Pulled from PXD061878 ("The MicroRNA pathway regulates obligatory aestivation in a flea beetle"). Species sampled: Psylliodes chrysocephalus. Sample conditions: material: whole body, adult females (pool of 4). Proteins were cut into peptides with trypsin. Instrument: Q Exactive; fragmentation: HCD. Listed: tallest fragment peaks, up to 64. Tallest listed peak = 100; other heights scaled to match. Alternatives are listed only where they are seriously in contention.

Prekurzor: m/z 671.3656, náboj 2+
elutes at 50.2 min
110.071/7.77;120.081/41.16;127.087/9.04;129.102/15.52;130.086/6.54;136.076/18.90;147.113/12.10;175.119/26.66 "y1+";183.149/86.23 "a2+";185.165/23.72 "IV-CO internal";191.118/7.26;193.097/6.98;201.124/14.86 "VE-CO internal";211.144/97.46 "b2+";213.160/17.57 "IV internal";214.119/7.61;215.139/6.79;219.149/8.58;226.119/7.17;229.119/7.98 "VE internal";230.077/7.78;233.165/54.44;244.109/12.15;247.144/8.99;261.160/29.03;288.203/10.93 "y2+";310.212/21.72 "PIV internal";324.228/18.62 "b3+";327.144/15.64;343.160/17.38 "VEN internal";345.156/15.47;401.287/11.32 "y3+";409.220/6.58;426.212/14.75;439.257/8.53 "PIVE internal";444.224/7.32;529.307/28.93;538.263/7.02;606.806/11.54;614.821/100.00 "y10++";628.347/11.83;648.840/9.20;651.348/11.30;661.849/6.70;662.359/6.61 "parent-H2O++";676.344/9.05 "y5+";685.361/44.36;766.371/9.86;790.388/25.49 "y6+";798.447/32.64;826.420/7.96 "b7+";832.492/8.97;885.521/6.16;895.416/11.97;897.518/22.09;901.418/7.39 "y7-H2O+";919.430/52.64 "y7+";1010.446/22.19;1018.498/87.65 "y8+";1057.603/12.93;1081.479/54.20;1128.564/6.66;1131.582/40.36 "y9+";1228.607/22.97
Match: IPIVENC[+57.0215]DLLR
Reliability: very high, 99%
Share of listed intensity explained: 51%
Cleavages seen: 10 of 10
Neutral mass: 1340.717 Da
Order not shown by the fragments: none